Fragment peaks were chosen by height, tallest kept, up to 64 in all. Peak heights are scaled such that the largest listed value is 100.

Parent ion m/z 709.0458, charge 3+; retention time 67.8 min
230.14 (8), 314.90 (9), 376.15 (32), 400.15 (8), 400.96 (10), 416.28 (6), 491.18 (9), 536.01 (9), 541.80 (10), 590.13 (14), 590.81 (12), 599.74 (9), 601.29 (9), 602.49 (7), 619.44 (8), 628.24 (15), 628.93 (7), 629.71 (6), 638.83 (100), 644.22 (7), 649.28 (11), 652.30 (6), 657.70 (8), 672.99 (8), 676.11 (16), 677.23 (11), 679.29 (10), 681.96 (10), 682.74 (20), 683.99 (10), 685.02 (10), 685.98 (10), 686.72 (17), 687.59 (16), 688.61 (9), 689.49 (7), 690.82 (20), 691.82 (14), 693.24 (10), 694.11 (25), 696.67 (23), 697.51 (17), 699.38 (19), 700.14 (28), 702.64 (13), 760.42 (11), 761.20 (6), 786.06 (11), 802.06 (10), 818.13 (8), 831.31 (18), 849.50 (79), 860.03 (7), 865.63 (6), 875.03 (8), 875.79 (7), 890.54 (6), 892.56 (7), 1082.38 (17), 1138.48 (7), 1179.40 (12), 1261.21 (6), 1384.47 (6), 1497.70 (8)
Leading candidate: [TMT6plex]-ELETFPPPEDLHDK[TMT6plex] (secure, 99%)
Modified residues: a TMT 6/10/11-plex tag on the N-terminus and a TMT 6/10/11-plex tag on K14; Share of listed intensity explained: 39%; Source protein: Protein diaphanous homolog 3 (DIAPH3, Q9NSV4); Organism: Homo sapiens; Neutral mass: 2124.116 Da; Order not fixed by the main ion series: E1-E3, T4-F5, P8-D10
Explained peaks: 376.15 y1 +K[TMT6plex], 491.18 y2 +D, 628.24 y3 +H, 314.90 y3^2+, 1082.38 y7, 541.80 y7^2+, 1179.40 y8 +P, 590.13 y8^2+, 638.83 y9^2+ +P, 601.29 b3 +[TMT6plex]-ELE, 849.50 b5 +TF, 1384.47 b10, 693.24 b10^2+, 1497.70 b11 +L, 831.31 b5-H2O

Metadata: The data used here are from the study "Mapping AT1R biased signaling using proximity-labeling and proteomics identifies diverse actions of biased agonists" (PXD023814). The sample was obtained from Homo sapiens. The sample: material: cells (streptavidin-enriched proximity-labeled proteins); genotype: doxycycline-inducible AT1R-APEX overexpression; extract: biotin-streptavidin enrichment; method: TMT multiplexed labeling, Orbitrap. Proteins were subjected to digestion with trypsin. Dissociation method: CID. Low-resolution MS/MS; allow 0.5 m/z on fragment masses.